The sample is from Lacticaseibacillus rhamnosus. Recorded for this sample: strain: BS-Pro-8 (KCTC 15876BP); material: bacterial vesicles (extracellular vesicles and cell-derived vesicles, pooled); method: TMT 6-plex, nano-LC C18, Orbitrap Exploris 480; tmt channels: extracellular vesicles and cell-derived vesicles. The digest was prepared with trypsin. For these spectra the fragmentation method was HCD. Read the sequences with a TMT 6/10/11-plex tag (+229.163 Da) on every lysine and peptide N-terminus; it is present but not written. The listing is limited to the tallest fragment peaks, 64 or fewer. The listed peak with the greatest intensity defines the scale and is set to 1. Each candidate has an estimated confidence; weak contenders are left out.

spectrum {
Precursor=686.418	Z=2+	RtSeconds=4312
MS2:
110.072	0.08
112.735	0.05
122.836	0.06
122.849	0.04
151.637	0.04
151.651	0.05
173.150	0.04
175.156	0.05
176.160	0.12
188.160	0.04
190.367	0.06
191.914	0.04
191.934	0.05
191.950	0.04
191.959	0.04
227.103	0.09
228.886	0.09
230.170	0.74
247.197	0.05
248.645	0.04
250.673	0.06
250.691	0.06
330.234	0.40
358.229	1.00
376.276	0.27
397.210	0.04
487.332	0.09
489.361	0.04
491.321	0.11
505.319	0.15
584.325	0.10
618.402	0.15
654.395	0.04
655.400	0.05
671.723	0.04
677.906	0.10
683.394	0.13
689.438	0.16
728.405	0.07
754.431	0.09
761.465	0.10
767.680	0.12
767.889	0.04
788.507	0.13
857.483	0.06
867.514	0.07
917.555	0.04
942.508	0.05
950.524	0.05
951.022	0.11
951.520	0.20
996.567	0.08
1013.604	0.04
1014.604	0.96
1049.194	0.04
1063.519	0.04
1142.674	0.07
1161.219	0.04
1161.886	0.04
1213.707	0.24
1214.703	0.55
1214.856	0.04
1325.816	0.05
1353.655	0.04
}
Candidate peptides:
  QPEVAIEK: 99%
PTMs: only the fixed ones; Molecular formula: C56[13C]8H108N12[15N]2O18; Bonds covered: 7 of 7; Observed mass: 1370.821 Da
Identified fragments:
  358.229 b1
  1014.604 y7
  230.170 cleaved tag
  330.234 a1
  376.276 y1
  689.438 y4
  505.319 y2
  618.402 y3
  788.507 y5
  683.394 b4
  584.325 b3
  677.906 p-NH3++
  227.103 internal PE
  754.431 b5
  867.514 b6
  655.400 a4
  917.555 y6
  397.210 internal PEVA